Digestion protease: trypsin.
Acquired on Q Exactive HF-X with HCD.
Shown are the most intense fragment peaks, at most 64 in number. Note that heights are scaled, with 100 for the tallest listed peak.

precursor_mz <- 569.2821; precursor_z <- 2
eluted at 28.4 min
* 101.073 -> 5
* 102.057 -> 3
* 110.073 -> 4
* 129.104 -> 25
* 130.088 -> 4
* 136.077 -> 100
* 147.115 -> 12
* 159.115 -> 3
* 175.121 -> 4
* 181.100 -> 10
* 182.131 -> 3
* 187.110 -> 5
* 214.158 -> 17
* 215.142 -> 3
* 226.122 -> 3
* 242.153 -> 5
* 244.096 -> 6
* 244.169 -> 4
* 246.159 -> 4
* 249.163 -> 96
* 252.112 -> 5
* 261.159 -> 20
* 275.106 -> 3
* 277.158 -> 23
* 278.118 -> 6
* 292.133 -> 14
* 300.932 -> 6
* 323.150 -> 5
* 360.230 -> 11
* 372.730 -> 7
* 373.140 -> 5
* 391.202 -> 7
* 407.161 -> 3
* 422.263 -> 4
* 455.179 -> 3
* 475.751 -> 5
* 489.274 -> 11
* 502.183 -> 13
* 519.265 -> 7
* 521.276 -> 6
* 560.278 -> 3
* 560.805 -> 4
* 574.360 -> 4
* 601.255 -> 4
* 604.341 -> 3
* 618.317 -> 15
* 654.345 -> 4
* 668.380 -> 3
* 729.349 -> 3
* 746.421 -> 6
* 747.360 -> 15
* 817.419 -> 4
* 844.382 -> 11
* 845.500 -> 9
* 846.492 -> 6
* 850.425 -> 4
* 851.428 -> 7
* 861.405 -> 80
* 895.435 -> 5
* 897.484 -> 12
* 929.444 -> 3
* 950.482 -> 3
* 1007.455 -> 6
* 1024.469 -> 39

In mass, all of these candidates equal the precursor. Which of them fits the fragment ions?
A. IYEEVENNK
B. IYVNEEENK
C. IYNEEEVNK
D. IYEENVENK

Pick C, IYNEEEVNK. Matched b and y ion counts: 5 for A, 5 for B, 10 for C and 6 for D.

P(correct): 0.99
Identified fragments: {"147.115": "y1 +K", "261.159": "y2 +N", "360.230": "y3 +V", "489.274": "y4 +E", "618.317": "y5 +E", "747.360": "y6 +E", "861.405": "y7 +N", "1024.469": "y8 +Y", "277.158": "b2 +IY", "391.202": "b3 +N", "129.104": "y1-H2O", "130.088": "y1-NH3", "729.349": "y6-H2O", "844.382": "y7-NH3", "249.163": "a2", "560.278": "p-H2O 2+", "244.096": "internal NE", "278.118": "internal YN", "373.140": "internal NEE", "407.161": "internal YNE", "502.183": "internal NEEE", "102.057": "Imm-E", "136.077": "Imm-Y"}